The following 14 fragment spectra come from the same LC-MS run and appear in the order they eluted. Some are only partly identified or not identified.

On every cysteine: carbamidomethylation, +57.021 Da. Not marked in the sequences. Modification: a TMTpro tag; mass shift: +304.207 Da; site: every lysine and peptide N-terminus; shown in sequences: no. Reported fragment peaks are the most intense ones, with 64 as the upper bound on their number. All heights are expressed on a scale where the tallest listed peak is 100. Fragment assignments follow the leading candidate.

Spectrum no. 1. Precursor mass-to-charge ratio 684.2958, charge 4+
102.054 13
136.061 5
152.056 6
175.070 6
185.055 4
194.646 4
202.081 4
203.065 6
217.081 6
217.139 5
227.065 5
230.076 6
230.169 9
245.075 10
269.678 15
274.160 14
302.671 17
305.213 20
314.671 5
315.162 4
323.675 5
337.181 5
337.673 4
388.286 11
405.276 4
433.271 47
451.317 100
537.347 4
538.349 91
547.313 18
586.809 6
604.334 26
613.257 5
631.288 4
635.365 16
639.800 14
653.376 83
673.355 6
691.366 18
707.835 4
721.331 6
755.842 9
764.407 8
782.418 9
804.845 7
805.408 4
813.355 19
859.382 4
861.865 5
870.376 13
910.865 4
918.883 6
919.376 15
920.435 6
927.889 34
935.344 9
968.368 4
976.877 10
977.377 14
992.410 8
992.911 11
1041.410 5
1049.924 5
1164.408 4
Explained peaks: 451.317 [y1]; 538.349 [y2]; 269.678 [y2²⁺]; 653.376 [y3]; 782.418 [y4]; 433.271 [b1]; 547.313 [b2]; 604.334 [b3]; 691.366 [b4]; 805.408 [b5]; 920.435 [b6]; 639.800 [b9²⁺]; 721.331 [b10²⁺]; 976.877 [b14²⁺]; 635.365 [y3-H2O]; 764.407 [y4-H2O]; 673.355 [b4-H2O]; 631.288 [b9-NH3²⁺]; 755.842 [b11-H3PO4²⁺]; 813.355 [b12-H3PO4²⁺]; 870.376 [b13-H3PO4²⁺]; 927.889 [b14-H3PO4²⁺]; 968.368 [b14-NH3²⁺]; 992.410 [b15-H3PO4²⁺]; 1049.924 [b16-H3PO4²⁺]; 405.276 [a1]; 175.070 [internal DS-CO]; 185.055 [internal DS-H2O]; 202.081 [internal SN]; 203.065 [internal DS]; 217.081 [internal DE-CO]; 227.065 [internal DE-H2O]; 230.076 [internal ND]; 245.075 [internal DE]; 102.054 [immonium E]; 305.213 [whole tag]; 977.377 [b14²⁺ iso1]; 992.911 [b15-H3PO4²⁺ iso1]
Proposed peptides: {"QNGSNDSDRYS(+79.97)DNDEDSK": "95%"}

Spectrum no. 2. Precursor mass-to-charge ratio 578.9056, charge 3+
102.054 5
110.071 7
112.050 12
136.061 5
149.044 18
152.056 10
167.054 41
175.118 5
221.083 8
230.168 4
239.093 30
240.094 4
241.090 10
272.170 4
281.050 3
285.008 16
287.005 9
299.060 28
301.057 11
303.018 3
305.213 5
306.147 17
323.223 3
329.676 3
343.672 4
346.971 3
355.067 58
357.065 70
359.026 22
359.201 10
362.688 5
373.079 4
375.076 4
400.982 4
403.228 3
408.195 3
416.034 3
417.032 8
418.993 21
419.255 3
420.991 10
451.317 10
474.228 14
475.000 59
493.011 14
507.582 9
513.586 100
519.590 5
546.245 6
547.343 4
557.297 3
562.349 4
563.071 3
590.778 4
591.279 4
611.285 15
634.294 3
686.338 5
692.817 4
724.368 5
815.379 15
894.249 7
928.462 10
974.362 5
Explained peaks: 175.118 [y1]; 272.170 [y2]; 359.201 [y3]; 474.228 [y4]; 611.285 [y5]; 306.147 [y5²⁺]; 724.368 [y6]; 362.688 [y6²⁺]; 419.255 [b2]; 546.245 [prec-H3PO4³⁺]; 102.054 [immonium E]; 110.071 [immonium H]; 305.213 [whole tag]
Proposed peptides: {"GGS(+79.97)S(+79.97)EELHDSPR": "60%"}

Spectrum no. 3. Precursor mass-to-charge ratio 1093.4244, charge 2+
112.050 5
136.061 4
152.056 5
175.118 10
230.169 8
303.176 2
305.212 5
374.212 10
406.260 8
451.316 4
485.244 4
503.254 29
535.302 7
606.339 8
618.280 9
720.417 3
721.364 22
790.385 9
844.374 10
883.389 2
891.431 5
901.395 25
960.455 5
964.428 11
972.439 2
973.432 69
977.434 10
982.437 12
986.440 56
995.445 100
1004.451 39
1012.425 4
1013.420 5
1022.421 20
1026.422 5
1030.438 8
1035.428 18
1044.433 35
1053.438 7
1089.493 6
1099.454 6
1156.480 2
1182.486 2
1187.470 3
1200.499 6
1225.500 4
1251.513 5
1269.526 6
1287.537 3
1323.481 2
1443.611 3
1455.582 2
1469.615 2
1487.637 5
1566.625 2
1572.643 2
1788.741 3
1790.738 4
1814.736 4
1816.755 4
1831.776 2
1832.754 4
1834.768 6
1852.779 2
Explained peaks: 175.118 [y1]; 303.176 [y2]; 374.212 [y3]; 503.254 [y4]; 618.280 [y5]; 844.374 [y7]; 901.395 [y8]; 1030.438 [y9]; 406.260 [b1]; 535.302 [b2]; 606.339 [b3]; 721.364 [b4]; 485.244 [y4-H2O]; 883.389 [y8-H2O]; 1012.425 [y9-H2O]; 1013.420 [y9-NH3]; 1099.454 [y10-H3PO4]; 1200.499 [y11-H3PO4]; 790.385 [b5-H3PO4]; 891.431 [b6-H3PO4]; 1187.470 [b8-H3PO4]; 1044.433 [prec-H3PO4²⁺]; 305.212 [whole tag]
Proposed peptides: {"TEADS(+79.97)TS(+79.97)EGPEDEAQR": "98%"}

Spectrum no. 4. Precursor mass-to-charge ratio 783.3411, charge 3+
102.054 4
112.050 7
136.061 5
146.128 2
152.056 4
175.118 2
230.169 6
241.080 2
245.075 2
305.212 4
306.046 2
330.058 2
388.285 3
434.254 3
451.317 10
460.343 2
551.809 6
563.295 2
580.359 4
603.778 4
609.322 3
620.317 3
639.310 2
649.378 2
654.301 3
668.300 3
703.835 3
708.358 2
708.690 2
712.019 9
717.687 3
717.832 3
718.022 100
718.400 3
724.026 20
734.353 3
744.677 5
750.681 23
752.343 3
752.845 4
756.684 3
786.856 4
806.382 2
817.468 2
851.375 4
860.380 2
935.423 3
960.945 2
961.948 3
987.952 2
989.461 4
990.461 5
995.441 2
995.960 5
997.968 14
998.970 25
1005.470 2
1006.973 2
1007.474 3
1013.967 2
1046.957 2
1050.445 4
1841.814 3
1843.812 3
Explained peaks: 451.317 [y1]; 580.359 [y2]; 434.254 [b1]; 563.295 [b2]; 806.382 [b4]; 935.423 [b5]; 1050.445 [b6]; 603.778 [b7²⁺]; 668.300 [b8²⁺]; 717.832 [b9²⁺]; 649.378 [y3-H3PO4]; 752.343 [b10-H3PO4²⁺]; 750.681 [prec-H3PO4³⁺]; 102.054 [immonium E]; 305.212 [whole tag]; 752.845 [b10-H3PO4²⁺ iso1]
Proposed peptides: {"EENEEDREVS(+79.97)S(+79.97)EK": "99%"}

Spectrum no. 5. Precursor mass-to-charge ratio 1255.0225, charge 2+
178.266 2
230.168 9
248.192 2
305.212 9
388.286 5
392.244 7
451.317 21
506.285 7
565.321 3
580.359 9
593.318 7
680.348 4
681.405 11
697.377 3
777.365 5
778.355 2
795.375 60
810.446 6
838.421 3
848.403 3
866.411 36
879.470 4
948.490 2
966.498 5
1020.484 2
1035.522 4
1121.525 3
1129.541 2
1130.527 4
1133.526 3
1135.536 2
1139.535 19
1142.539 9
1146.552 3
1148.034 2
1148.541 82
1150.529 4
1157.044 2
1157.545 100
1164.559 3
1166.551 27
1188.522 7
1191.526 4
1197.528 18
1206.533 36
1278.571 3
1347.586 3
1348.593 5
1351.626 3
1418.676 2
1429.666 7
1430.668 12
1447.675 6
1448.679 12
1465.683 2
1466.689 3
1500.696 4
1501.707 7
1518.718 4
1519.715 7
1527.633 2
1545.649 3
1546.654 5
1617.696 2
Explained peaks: 451.317 [y1]; 580.359 [y2]; 681.405 [y3]; 810.446 [y4]; 392.244 [b1]; 506.285 [b2]; 593.318 [b3]; 680.348 [b4]; 795.375 [b5]; 866.411 [b6]; 1020.484 [b8]; 1278.571 [b10]; 879.470 [y5-H3PO4]; 966.498 [y6-H3PO4]; 1545.649 [y11-H3PO4]; 777.365 [b5-H2O]; 778.355 [b5-NH3]; 848.403 [b6-H2O]; 1347.586 [b11-H3PO4]; 565.321 [a3]; 838.421 [a6]; 305.212 [whole tag]; 1348.593 [b11-H3PO4 iso1]; 1546.654 [y11-H3PO4 iso1]
Proposed peptides: {"SNSSDAPGEES(+79.97)SS(+79.97)ETEK": "85%", "SNSSDAPGEES(+79.97)S(+79.97)SETEK": "15%"}
The site of the modification is ambiguous.

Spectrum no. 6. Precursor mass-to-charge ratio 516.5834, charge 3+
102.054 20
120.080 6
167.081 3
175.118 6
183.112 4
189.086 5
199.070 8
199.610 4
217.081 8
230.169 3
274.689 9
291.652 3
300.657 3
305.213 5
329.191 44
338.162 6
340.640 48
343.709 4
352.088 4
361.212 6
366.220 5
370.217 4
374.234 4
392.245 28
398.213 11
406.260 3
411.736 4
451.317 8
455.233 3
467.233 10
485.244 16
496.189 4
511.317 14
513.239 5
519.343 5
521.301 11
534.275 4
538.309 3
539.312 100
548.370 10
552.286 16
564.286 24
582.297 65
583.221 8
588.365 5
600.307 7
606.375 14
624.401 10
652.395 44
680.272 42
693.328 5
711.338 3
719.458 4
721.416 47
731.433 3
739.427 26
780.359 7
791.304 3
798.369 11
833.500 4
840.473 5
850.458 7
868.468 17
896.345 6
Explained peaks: 175.118 [y1]; 329.191 [y3]; 496.189 [y4]; 583.221 [y5]; 680.272 [y6]; 340.640 [y6²⁺]; 896.345 [y8]; 392.245 [b1]; 539.312 [b2]; 652.395 [b3]; 739.427 [b4]; 868.468 [b5]; 398.213 [y4-H3PO4]; 199.610 [y4-H3PO4²⁺]; 485.244 [y5-H3PO4]; 582.297 [y6-H3PO4]; 291.652 [y6-H3PO4²⁺]; 711.338 [y7-H3PO4]; 791.304 [y7-H2O]; 798.369 [y8-H3PO4]; 521.301 [b2-H2O]; 721.416 [b4-H2O]; 850.458 [b5-H2O]; 511.317 [a2]; 624.401 [a3]; 840.473 [a5]; 189.086 [internal SE-CO]; 199.070 [internal SE-H2O]; 217.081 [internal SE]; 352.088 [internal PSS(+79.97)]; 102.054 [immonium E]; 120.080 [immonium F]; 305.213 [whole tag]
Proposed peptides: {"SFLSEPSS(+79.97)PGR": "99%"}

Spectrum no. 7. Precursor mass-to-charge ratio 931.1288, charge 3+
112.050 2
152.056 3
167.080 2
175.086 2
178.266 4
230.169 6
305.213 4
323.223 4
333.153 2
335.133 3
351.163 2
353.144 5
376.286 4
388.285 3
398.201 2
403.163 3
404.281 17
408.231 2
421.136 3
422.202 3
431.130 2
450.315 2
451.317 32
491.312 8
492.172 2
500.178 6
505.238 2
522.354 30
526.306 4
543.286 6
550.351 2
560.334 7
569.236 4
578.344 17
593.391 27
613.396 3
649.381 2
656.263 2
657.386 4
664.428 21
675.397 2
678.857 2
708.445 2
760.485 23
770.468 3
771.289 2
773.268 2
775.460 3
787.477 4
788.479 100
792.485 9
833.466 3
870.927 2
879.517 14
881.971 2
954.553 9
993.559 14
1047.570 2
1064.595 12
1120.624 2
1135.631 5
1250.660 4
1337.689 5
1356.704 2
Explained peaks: 451.317 [y1]; 522.354 [y2]; 593.391 [y3]; 664.428 [y4]; 792.485 [y5]; 879.517 [y6]; 993.559 [y7]; 1064.595 [y8]; 1135.631 [y9]; 1250.660 [y10]; 1337.689 [y11]; 404.281 [b1]; 491.312 [b2]; 578.344 [b3]; 675.397 [b4]; 788.479 [b5]; 775.460 [y5-NH3]; 1047.570 [y8-NH3]; 560.334 [b3-H2O]; 657.386 [b4-H2O]; 770.468 [b5-H2O]; 954.553 [b7-H3PO4]; 1356.704 [b11-H3PO4]; 376.286 [a1]; 550.351 [a3]; 760.485 [a5]; 403.163 [internal PSAM(+15.99)]; 421.136 [internal AM(+15.99)SD]; 305.213 [whole tag]
Proposed peptides: {"VSSPLPS(+79.97)PSAM(+15.99)SDAANSQAAAK": "98%"}

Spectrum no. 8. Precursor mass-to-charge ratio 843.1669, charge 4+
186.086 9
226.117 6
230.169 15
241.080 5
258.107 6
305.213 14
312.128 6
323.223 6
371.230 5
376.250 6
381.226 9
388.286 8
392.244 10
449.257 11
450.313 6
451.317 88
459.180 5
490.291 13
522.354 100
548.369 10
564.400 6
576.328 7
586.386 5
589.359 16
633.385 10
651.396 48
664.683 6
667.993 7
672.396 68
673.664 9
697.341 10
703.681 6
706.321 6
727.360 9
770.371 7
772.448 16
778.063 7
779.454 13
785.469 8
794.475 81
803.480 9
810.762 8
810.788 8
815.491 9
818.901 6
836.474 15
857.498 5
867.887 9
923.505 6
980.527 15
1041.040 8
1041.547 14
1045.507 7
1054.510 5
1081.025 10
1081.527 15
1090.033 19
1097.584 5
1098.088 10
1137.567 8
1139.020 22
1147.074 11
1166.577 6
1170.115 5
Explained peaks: 451.317 [y1]; 522.354 [y2]; 651.396 [y3]; 779.454 [y4]; 836.474 [y5]; 923.505 [y6]; 980.527 [y7]; 376.250 [b1]; 490.291 [b2]; 589.359 [b3]; 770.371 [b4]; 867.887 [b12²⁺]; 1139.020 [b18²⁺]; 633.385 [y3-H2O]; 381.226 [y4-H2O²⁺]; 672.396 [b4-H3PO4]; 818.901 [b12-H3PO4²⁺]; 1054.510 [b17-H3PO4²⁺]; 1090.033 [b18-H3PO4²⁺]; 186.086 [internal GQ]; 226.117 [internal PQ]; 258.107 [internal QE]; 305.213 [whole tag]
Proposed peptides: {"ANVT(+79.97)PQSS(+79.97)SELRPTTTAALGSGQEAK": "35%", "ANVT(+79.97)PQSSS(+79.97)ELRPTTTAALGSGQEAK": "30%", "ANVT(+79.97)PQS(+79.97)SSELRPTTTAALGSGQEAK": "30%"}
The site of the modification is ambiguous.

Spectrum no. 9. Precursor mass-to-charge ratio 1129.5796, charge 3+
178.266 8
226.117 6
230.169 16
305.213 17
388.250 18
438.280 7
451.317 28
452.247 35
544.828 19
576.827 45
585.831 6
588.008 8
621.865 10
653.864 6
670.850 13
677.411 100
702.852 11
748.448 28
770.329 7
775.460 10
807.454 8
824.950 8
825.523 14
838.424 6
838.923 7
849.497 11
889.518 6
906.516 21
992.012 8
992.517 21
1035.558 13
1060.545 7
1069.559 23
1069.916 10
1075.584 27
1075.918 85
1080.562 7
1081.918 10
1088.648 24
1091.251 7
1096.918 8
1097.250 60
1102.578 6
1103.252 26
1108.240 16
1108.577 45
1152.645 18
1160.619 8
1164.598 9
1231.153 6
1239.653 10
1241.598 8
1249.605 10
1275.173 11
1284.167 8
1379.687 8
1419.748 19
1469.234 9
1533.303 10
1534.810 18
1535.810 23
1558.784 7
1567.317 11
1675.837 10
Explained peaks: 451.317 [y1]; 677.411 [y3]; 748.448 [y4]; 849.497 [y5]; 906.516 [y6]; 1035.558 [y7]; 1164.598 [y8]; 1379.687 [y10]; 1675.837 [y13]; 838.424 [y13²⁺]; 992.012 [y16²⁺]; 1249.605 [y21²⁺]; 452.247 [b1]; 889.518 [b5]; 702.852 [b10²⁺]; 1060.545 [y18-NH3²⁺]; 825.523 [b5-CH4SO]; 1152.645 [b8-H3PO4]; 576.827 [b8-H3PO4²⁺]; 653.864 [b10-H3PO4²⁺]; 1534.810 [b12-CH4SO]; 807.454 [b13-H3PO4²⁺]; 1096.918 [prec-H3PO4³⁺]; 1108.240 [prec-CH4SO³⁺]; 438.280 [internal PALR]; 305.213 [whole tag]; 838.923 [y13²⁺ iso1]; 1108.577 [prec-CH4SO³⁺ iso1]; 1535.810 [b12-CH4SO iso1]
Proposed peptides: {"M(+15.99)PALRPPS(+79.97)PGPPLPQASQEEGTAPEK": "95%"}

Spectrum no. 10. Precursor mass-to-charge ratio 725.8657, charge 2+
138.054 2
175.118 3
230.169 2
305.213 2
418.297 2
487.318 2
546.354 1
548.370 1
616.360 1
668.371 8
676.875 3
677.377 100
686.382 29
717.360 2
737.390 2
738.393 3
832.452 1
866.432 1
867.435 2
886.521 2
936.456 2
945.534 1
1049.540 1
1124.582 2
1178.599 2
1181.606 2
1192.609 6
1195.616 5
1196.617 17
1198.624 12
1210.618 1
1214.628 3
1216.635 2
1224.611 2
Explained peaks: 175.118 [y1]; 737.390 [y6]; 866.432 [y7]; 418.297 [b1]; 487.318 [b2-H3PO4]; 616.360 [b3-H3PO4]; 676.875 [prec-H3PO4²⁺]; 717.360 [prec-NH3²⁺]; 305.213 [whole tag]
Proposed peptides: {"LS(+79.97)ESQLSFR": "80%"}

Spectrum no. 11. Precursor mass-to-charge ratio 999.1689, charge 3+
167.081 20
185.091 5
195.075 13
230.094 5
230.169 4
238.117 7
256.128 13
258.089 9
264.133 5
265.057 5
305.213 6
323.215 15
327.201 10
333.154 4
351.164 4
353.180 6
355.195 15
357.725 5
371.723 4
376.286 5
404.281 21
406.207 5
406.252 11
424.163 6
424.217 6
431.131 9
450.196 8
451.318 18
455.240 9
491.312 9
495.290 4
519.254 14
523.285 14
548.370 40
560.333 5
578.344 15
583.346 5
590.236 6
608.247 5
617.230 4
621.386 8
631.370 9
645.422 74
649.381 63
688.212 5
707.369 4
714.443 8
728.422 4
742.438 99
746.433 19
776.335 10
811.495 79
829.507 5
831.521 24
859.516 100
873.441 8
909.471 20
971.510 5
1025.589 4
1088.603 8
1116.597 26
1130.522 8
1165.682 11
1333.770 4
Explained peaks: 451.318 [y1]; 548.370 [y2]; 645.422 [y3]; 323.215 [y3²⁺]; 909.471 [y5]; 455.240 [y5²⁺]; 404.281 [b1]; 491.312 [b2]; 578.344 [b3]; 649.381 [b4]; 746.433 [b5]; 859.516 [b6]; 1116.597 [b8]; 714.443 [y4-H3PO4]; 357.725 [y4-H3PO4²⁺]; 811.495 [y5-H3PO4]; 406.252 [y5-H3PO4²⁺]; 1165.682 [y9-H3PO4]; 583.346 [y9-H3PO4²⁺]; 1333.770 [y11-H3PO4]; 707.369 [y11-H2O²⁺]; 560.333 [b3-H2O]; 631.370 [b4-H2O]; 728.422 [b5-H2O]; 376.286 [a1]; 621.386 [a4]; 831.521 [a6]; 1088.603 [a8]; 167.081 [internal PS-H2O]; 185.091 [internal PS]; 230.094 [internal PC-CO]; 238.117 [internal SAP-H2O]; 256.128 [internal SAP]; 258.089 [internal PC]; 265.057 [internal PS(+79.97)]; 353.180 [internal PSPA]; 355.195 [internal PSAV]; 424.217 [internal PAPSA]; 523.285 [internal PAPSAV]; 617.230 [internal PS(+79.97)PSPA]; 305.213 [whole tag]
Proposed peptides: {"VSSAPIPCPS(+79.97)PSPAPSAVPS(+79.97)PPK": "55%", "VSSAPIPCPSPS(+79.97)PAPSAVPS(+79.97)PPK": "40%"}
The site of the modification is ambiguous.

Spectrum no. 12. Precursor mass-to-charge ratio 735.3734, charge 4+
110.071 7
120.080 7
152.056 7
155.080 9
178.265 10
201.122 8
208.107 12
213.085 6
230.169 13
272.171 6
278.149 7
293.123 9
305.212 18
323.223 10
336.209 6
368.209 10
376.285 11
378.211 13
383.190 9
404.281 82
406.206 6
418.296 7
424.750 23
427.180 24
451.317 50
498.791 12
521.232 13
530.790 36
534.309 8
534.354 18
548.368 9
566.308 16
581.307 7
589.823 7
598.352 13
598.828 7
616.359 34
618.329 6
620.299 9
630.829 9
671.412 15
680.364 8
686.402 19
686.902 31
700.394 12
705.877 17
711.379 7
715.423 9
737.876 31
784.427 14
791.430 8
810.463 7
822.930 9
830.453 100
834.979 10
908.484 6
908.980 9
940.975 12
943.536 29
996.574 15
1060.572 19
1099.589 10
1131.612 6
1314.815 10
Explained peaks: 451.317 [y1]; 598.352 [y2]; 368.209 [y3²⁺]; 424.750 [y4²⁺]; 1060.572 [y6]; 530.790 [y6²⁺]; 1131.612 [y7]; 566.308 [y7²⁺]; 630.829 [y8²⁺]; 680.364 [y9²⁺]; 737.876 [y10²⁺]; 822.930 [y12²⁺]; 581.307 [y13³⁺]; 404.281 [b1]; 616.359 [b3]; 715.423 [b4]; 830.453 [b5]; 943.536 [b6]; 534.354 [y2-CH4SO]; 671.412 [y3-CH4SO]; 336.209 [y3-CH4SO²⁺]; 996.574 [y6-CH4SO]; 498.791 [y6-CH4SO²⁺]; 534.309 [y7-CH4SO²⁺]; 598.828 [y8-CH4SO²⁺]; 705.877 [y10-CH4SO²⁺]; 1099.589 [b8-H3PO4]; 376.285 [a1]; 155.080 [internal PG]; 213.085 [internal PD]; 383.190 [internal PGIN(+0.98)]; 427.180 [internal PDVD]; 110.071 [immonium H]; 305.212 [whole tag]
Proposed peptides: {"VPDVDIS(+79.97)SPGIN(+0.98)VEAPDIHM(+15.99)K": "90%"}

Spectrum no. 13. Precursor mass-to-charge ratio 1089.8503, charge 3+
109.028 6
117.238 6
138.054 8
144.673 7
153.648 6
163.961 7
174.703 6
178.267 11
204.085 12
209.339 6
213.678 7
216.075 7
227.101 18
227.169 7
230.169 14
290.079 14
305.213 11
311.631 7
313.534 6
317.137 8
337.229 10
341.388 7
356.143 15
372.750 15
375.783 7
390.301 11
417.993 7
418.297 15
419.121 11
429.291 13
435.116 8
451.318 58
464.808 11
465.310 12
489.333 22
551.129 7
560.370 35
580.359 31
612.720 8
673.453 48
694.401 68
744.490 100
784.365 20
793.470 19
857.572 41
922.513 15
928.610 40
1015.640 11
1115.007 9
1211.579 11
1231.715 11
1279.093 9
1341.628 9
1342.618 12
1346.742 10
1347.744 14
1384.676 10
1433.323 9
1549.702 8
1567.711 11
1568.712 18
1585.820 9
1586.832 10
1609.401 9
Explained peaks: 451.318 [y1]; 580.359 [y2]; 694.401 [y3]; 793.470 [y4]; 922.513 [y5]; 1211.579 [y7]; 418.297 [b1]; 489.333 [b2]; 560.370 [b3]; 673.453 [b4]; 744.490 [b5]; 857.572 [b6]; 928.610 [b7]; 1015.640 [b8]; 1231.715 [b10]; 1346.742 [b11]; 1549.702 [y10-NH3]; 390.301 [a1]; 227.101 [internal PE]; 290.079 [internal EC]; 356.143 [internal PEE]; 419.121 [internal EEC]; 305.213 [whole tag]; 1347.744 [b11 iso1]
Proposed peptides: {"LAALALASSEN(+0.98)S(+79.97)STPEECEEVNEK": "90%"}

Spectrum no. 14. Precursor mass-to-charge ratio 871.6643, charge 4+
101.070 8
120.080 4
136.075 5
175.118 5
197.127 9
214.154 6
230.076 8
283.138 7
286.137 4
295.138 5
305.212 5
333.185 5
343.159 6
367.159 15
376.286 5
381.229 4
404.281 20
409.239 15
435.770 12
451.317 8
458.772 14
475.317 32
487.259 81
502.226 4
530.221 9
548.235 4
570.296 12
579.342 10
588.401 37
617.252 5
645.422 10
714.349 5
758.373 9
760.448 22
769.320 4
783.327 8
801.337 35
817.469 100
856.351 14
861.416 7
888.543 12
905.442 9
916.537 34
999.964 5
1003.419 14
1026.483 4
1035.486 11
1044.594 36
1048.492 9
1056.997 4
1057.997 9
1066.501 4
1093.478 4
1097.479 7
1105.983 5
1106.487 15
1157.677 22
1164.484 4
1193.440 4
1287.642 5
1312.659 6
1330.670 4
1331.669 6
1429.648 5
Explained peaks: 175.118 [y1]; 333.185 [y3]; 487.259 [y5]; 769.320 [y7]; 856.351 [y8]; 1003.419 [y9]; 404.281 [b1]; 475.317 [b2]; 588.401 [b3]; 645.422 [b4]; 760.448 [b5]; 817.469 [b6]; 916.537 [b7]; 1044.594 [b8]; 1157.677 [b9]; 570.296 [y6-H3PO4]; 758.373 [y8-H3PO4]; 905.442 [y9-H3PO4]; 1330.670 [y14-H3PO4]; 376.286 [a1]; 888.543 [a7]; 230.076 [internal GDG]; 286.137 [internal LGD]; 343.159 [internal LGDG]; 367.159 [internal PPGD]; 530.221 [internal PPGDY]; 617.252 [internal PPGDYS]; 101.070 [immonium Q]; 120.080 [immonium F]; 136.075 [immonium Y]; 305.212 [whole tag]; 1331.669 [y14-H3PO4 iso1]
Proposed peptides: {"VALGDGVQLPPGDYSTT(+79.97)PGGTLFSTT(+79.97)PGGTR": "55%", "VALGDGVQLPPGDYS(+79.97)TTPGGTLFSTT(+79.97)PGGTR": "15%", "VALGDGVQLPPGDYST(+79.97)TPGGTLFSTT(+79.97)PGGTR": "10%", "VALGDGVQLPPGDY(+79.97)STTPGGTLFSTT(+79.97)PGGTR": "10%"}
The site of the modification is ambiguous.

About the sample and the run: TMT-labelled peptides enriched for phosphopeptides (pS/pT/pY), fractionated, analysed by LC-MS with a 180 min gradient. Conditions of this sample: fraction: 1. Protease for the digest: trypsin. The fragments were produced by HCD.